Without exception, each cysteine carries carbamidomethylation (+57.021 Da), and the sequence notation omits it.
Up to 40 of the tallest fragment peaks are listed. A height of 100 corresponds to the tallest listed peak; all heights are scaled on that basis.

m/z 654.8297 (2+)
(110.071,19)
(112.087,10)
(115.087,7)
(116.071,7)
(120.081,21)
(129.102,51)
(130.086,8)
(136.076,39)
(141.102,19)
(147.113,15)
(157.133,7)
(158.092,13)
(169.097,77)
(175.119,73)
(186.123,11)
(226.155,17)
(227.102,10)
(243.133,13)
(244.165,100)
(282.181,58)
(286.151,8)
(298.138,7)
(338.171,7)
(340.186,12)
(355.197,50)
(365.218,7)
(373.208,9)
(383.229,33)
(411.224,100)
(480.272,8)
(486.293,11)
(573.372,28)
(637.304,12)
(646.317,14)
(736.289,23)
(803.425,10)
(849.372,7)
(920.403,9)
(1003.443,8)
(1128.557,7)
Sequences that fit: {"YGERDDLATLR": "high"}
Formula: C55H89N17O20
Cleavages seen: 5 of 10
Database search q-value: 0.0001
From protein: Eukaryotic translation initiation factor 3 subunit G (eif3g, Q6MFP4)
Residues: 210-220
Precursor neutral mass: 1307.645 Da
Residues whose order the peaks leave open: Y1-R4, T9-L10
Assignments: imm. R-NH3 at 112.087; imm. Y at 136.076; y1-NH3 at 158.092; y1 at 175.119; y5 at 573.372; parent-NH3^2 at 646.317; b6 at 736.289; y7 at 803.425; b7 at 849.372; b8 at 920.403; b9-H2O at 1003.443; y10-NH3 at 1128.557

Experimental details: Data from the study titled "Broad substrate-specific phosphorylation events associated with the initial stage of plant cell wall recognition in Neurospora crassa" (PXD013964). The origin of the sample is Neurospora crassa. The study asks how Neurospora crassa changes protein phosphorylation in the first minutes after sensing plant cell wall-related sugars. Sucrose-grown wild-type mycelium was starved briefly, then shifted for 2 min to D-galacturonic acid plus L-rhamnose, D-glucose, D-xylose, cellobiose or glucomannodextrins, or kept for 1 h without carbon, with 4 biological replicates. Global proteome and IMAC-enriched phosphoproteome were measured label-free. Recorded for this sample: strain: FGSC 2489; genotype: wild type; medium: Vogel's salts, pre-grown on 2% sucrose; treatment: glucomannodextrins; dose: 2 mM; time: 2 minute. Protein digestion was performed with trypsin. Acquisition instrument: Q Exactive.